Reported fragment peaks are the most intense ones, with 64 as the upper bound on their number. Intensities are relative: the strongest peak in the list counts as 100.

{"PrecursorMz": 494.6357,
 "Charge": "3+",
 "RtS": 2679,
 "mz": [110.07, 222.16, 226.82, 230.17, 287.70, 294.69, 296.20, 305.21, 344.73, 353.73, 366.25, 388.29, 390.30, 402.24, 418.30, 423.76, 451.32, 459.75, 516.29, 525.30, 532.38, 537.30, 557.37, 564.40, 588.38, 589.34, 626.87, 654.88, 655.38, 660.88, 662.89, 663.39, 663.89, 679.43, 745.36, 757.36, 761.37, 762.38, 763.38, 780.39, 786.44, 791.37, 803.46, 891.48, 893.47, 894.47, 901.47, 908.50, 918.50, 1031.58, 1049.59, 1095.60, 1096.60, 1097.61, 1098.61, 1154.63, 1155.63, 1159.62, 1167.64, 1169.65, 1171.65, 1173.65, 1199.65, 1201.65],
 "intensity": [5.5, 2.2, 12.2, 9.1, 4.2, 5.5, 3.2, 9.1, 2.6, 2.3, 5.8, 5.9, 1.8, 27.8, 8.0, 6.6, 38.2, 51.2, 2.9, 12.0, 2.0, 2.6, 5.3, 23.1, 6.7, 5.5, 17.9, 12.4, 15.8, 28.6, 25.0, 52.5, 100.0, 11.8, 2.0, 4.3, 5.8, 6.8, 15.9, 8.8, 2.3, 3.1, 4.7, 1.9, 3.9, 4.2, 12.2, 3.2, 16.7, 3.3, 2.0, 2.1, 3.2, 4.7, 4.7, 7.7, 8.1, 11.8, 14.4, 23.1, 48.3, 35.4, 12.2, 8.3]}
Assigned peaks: 451.32 y1, 564.40 y2, 679.43 y3, 908.50 y5, 418.30 b1, 287.70 b2++, 344.73 b3++, 803.46 b4, 402.24 b4++, 918.50 b5, 459.75 b5++, 1031.58 b6, 516.29 b6++, 891.48 y5-NH3, 557.37 b2-NH3, 786.44 b4-NH3, 901.47 b5-NH3, 390.30 a1, 305.21 intact tag
Top hit: (+304.21)-LRNDDIK(+304.21)
How sure: very high, 99%
Alternatives: none close
Modified residues: a TMTpro tag on the N-terminus and a TMTpro tag on K7; Elemental formula: C52[13C]14H114N14[15N]4O19; Precursor mass error: -0.4 ppm; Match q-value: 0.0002; Precursor neutral mass: 1480.885 Da

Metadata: The proteins were cleaved with trypsin. Acquired on Orbitrap Fusion Lumos.